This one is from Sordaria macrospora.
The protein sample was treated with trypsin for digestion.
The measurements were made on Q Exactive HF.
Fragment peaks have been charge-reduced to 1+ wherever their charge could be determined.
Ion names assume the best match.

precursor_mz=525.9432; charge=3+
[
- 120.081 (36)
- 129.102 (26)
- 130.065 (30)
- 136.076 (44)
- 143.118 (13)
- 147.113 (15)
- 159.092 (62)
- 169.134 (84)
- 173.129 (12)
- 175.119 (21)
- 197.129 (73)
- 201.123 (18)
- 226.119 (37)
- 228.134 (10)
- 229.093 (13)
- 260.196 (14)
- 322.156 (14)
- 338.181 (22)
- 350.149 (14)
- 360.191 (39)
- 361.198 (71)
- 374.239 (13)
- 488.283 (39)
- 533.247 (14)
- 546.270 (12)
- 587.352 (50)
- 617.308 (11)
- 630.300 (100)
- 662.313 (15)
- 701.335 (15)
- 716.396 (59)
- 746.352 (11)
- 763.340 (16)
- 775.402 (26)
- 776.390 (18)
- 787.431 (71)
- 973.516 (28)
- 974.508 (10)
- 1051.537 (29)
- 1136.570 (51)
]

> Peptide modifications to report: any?
No modification to report.

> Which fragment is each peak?
129.102 [y1-H2O], 136.076 [imm(Y)], 147.113 [y1], 159.092 [imm(W)], 226.119 [b3-H2O], 260.196 [y2], 360.191 [internal PVY], 374.239 [y3], 488.283 [y4], 546.270 [internal PVYW], 587.352 [y5], 617.308 [internal PVYWA], 716.396 [y6], 746.352 [internal PVYWAE], 787.431 [y7], 973.516 [y8], 1136.570 [y9]

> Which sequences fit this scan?
GSVPVYWAEVNNLK
Probability: 99%